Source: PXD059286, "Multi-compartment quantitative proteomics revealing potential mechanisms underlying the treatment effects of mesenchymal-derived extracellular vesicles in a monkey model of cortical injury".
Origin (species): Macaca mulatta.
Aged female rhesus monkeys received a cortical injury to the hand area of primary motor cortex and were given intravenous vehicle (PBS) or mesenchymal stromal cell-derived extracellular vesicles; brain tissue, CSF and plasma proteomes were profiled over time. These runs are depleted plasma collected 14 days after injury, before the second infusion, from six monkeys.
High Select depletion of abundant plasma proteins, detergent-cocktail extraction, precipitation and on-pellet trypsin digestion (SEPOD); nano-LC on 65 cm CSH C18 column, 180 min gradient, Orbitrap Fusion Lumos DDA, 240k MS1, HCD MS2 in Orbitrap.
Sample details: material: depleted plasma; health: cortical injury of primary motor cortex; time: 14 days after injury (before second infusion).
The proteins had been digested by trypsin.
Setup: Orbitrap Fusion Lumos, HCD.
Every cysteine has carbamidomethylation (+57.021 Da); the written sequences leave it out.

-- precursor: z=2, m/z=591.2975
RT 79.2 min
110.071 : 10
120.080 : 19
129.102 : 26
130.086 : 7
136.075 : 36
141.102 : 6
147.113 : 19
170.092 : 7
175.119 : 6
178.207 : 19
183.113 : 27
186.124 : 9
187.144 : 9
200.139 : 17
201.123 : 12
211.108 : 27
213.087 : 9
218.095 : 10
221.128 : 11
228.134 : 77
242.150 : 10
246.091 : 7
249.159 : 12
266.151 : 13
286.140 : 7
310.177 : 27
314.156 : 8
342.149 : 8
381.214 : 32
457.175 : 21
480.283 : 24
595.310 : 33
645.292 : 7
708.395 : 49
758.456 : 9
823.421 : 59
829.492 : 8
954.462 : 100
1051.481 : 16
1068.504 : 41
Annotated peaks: 147.113 y1 +K | 310.177 y2 +Y | 381.214 y3 +A | 480.283 y4 +V | 595.310 y5 +D | 708.395 y6 +I | 823.421 y7 +D | 954.462 y8 +M | 1068.504 y9 +N | 228.134 b2 +LN | 129.102 y1-H2O | 130.086 y1-NH3 | 1051.481 y9-NH3 | 211.108 b2-NH3 | 342.149 b3-NH3 | 457.175 b4-NH3 | 200.139 a2 | 218.095 internal NM-CO | 246.091 internal NM | 286.140 internal DVA | 136.075 Imm-Y
Proposed sequence: LNMDIDVAYK
Match confidence: 99%
Elemental formula: C52H84N12O17S
Calculated mass: 1180.5798 Da
Mass error: +0.5 ppm
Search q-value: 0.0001
Observed mass: 1180.580 Da